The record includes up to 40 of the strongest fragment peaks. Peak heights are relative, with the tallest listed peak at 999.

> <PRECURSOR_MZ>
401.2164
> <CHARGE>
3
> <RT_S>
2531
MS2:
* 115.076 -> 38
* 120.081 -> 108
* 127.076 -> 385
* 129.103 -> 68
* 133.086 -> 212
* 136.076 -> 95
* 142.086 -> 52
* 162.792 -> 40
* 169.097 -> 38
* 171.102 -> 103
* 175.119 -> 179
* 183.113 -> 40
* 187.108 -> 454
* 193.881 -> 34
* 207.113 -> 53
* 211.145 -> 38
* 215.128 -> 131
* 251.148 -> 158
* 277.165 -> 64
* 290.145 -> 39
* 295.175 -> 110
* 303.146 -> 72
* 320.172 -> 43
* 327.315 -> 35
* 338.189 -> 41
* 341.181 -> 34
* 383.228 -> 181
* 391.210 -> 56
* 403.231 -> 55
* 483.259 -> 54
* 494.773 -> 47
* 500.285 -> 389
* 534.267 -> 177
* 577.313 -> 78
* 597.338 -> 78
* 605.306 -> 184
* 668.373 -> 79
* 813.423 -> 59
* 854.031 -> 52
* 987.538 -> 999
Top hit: DVYRAPPIDR (99%)
Modified residues: none
Chemical formula: C53H84N16O16
Calculated monoisotopic mass: 1200.6251 Da
Error: +1.9 ppm
Intensity explained: 59%
Bonds covered: 7 of 9
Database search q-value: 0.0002
Precursor neutral mass: 1200.627 Da
Residues the ladder does not order: D1-V2, Y3-R4
Matched peaks: 175.119 y1, 290.145 y2, 403.231 y3, 500.285 y4, 597.338 y5, 668.373 y6, 987.538 y8, 534.267 b4, 605.306 b5, 483.259 y4-NH3, 187.108 a2, 577.313 a5, 169.097 internal AP, 211.145 internal PI, 320.172 internal YR, 391.210 internal YRA, 136.076 Imm-Y

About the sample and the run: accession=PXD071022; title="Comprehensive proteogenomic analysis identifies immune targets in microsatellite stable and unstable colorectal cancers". Origin (species): Homo sapiens. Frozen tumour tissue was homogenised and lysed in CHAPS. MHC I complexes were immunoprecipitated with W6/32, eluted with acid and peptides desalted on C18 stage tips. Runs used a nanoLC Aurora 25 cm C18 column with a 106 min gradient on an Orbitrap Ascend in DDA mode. Sample conditions: material: primary tumor tissue (colon); clinical group: colorectal adenocarcinoma; extract: HLA class I peptides (W6/32 immunoprecipitation). The peptides were measured without protease digestion. Source instrument: Orbitrap Ascend.